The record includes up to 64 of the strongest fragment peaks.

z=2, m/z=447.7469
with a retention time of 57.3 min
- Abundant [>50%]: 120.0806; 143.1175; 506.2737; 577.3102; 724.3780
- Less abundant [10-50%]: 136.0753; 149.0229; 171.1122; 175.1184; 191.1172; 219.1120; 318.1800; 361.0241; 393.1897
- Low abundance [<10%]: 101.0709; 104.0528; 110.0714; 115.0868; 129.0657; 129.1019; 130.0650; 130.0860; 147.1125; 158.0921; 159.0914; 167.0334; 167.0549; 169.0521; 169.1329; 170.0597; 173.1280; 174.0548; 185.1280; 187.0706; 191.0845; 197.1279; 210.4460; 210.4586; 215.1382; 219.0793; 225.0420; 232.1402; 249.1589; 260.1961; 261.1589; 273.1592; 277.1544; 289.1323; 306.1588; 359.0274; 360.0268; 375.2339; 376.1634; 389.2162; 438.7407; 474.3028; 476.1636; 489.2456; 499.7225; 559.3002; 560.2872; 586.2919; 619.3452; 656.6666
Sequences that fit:
- GLFALSMR (99%)
Modified residues: none
Molecular formula: C40H67N11O10S
Monoisotopic mass: 893.4793 Da
Error: -0.1 ppm
Intensity explained: 76%
Bond coverage: 6 of 7
Residues whose order the peaks leave open: G1-L2
Peak identities:
- Imm-M, 104.0528
- Imm-F, 120.0806
- a2, 143.1175
- y1-NH3, 158.0921
- b2, 171.1122
- y1, 175.1184
- internal-AL, 185.1280
- internal-SM-CO, 191.0845
- internal-FA-CO, 191.1172
- internal-SM, 219.0793
- internal-FA, 219.1120
- internal-LF, 261.1589
- y2-NH3, 289.1323
- y2, 306.1588
- b3, 318.1800
- y3-NH3, 376.1634
- b4, 389.2162
- y3, 393.1897
- parent-H2O²⁺, 438.7407
- y4-NH3, 489.2456
- y4, 506.2737
- y5-H2O, 559.3002
- y5-NH3, 560.2872
- y5, 577.3102
- y6, 724.3780

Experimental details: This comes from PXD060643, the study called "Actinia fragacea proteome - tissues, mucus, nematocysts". organism=Actinia fragacea. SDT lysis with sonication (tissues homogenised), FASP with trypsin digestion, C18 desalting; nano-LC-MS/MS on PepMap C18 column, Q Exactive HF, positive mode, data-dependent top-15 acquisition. Sample details: material: nematocysts; extract: SDT buffer protein extract, trypsin digest. The proteins were cleaved with trypsin. Recorded on Q Exactive HF.